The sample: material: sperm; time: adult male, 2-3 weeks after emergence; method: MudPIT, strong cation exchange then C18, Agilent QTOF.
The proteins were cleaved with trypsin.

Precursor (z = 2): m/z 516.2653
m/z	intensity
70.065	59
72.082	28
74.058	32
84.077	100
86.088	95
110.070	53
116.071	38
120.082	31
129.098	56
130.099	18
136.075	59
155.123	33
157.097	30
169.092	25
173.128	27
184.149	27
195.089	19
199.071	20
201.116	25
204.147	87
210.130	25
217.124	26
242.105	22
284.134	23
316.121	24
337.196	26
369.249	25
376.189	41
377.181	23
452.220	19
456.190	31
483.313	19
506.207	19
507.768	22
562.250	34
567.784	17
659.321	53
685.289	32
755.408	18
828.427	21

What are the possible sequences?
KPFPWGDGK (almost certain, 99%)

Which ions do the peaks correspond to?
70.065 = Imm-P, 659.321 = y6, 376.189 = y4, 562.250 = y5, 120.082 = Imm-F, 456.190 = int. PWGD, 507.768 = p-NH3^2, 828.427 = b7, 452.220 = y8^2

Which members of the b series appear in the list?
b7.

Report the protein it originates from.
Uncharacterized protein LOC100578821 (LOC100578821, A0A7M7L5B8), residues 356 to 364 (shared; other genes: 2).

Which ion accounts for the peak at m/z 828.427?
The peak at m/z 828.427 is the ion b7, which here means the first 7 residues (KPFPWGD), charge 1+.